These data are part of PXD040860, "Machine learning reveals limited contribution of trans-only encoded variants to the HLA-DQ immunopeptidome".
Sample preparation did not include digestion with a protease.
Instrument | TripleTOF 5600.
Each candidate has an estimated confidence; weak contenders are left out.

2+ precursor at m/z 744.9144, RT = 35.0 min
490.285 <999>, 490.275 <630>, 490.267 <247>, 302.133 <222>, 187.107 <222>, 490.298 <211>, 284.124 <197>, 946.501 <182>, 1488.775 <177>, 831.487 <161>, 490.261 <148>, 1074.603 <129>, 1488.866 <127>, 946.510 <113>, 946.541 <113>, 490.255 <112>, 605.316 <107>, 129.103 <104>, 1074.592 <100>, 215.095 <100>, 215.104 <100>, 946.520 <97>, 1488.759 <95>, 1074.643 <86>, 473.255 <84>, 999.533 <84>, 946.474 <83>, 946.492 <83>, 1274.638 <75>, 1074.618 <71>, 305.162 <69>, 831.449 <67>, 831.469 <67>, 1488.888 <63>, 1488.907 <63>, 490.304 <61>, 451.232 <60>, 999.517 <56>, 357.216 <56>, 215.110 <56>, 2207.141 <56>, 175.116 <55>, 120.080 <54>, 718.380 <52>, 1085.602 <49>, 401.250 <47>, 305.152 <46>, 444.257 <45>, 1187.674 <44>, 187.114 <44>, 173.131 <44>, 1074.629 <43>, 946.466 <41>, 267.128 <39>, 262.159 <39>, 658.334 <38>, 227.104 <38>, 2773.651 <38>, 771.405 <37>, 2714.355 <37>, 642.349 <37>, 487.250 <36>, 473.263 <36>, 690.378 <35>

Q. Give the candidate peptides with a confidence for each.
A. DVSLKDIIDPAFR (prob. 99%)

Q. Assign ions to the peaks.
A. 175.116 y1+, 490.275 y4+, 605.316 y5+, 718.380 y6+, 831.469 y7+, 946.501 y8+, 1074.592 y9+, 1187.674 y10+, 215.104 b2+, 302.133 b3+, 658.334 b6+, 771.405 b7+, 999.533 b9+, 305.162 y2-NH3+, 473.255 y4-NH3+, 284.124 b3-H2O+, 187.107 a2+, 357.216 LKD internal, 120.080 F immonium

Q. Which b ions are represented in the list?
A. b2, b3, b6, b7 and b9.

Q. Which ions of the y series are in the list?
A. y1, y4, y5, y6, y7, y8, y9 and y10.

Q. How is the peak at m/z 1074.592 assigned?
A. At m/z 1074.592 the ion is y9+, which denotes the last 9 residues (KDIIDPAFR), charge 1+.